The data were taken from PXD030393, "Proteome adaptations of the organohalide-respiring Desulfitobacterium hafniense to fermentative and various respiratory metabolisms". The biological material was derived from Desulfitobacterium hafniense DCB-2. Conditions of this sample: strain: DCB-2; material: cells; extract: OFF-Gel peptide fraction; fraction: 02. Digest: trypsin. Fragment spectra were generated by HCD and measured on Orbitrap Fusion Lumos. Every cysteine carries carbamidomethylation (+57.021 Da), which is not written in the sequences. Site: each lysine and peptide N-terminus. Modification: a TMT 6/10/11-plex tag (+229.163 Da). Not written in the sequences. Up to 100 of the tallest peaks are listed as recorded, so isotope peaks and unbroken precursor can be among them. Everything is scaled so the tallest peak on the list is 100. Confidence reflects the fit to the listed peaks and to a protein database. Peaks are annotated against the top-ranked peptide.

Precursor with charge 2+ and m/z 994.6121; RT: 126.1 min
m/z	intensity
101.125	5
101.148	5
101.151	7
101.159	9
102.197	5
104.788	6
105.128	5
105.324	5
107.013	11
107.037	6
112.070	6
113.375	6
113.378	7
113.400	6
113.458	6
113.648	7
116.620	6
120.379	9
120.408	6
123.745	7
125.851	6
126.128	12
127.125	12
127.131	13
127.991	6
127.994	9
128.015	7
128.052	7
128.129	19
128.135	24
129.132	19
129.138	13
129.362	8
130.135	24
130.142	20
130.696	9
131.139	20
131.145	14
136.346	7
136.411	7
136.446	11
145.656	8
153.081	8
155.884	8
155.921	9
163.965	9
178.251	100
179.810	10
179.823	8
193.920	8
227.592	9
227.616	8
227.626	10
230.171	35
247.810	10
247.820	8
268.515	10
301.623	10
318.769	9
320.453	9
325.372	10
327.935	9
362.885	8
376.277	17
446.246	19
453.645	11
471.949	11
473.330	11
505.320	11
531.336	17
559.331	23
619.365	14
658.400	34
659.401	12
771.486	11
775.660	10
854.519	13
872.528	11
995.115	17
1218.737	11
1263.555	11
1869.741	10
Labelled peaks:
126.128 reporter
127.125 reporter
127.131 reporter
128.129 reporter
128.135 reporter
129.132 reporter
129.138 reporter
130.135 reporter
130.142 reporter
131.139 reporter
131.145 reporter
230.171 tag ion
376.277 y1
446.246 b2
505.320 y2
531.336 a3
559.331 b3
619.365 y3
658.400 b4
659.401 b4 iso1
771.486 b5
854.519 b6-H2O
872.528 b6
Sequence: ESLVITAISLINEK
Match probability: 99%
PTMs: only the fixed ones
Elemental formula: C84[13C]8H160N18[15N]2O27
Monoisotopic mass: 1987.1971 Da
Backbone bonds with an ion: 8 of 13
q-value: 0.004
Protein: Transcriptional regulator, TetR family (Dhaf_4542, B8FWP5)
Observed mass: 1987.210 Da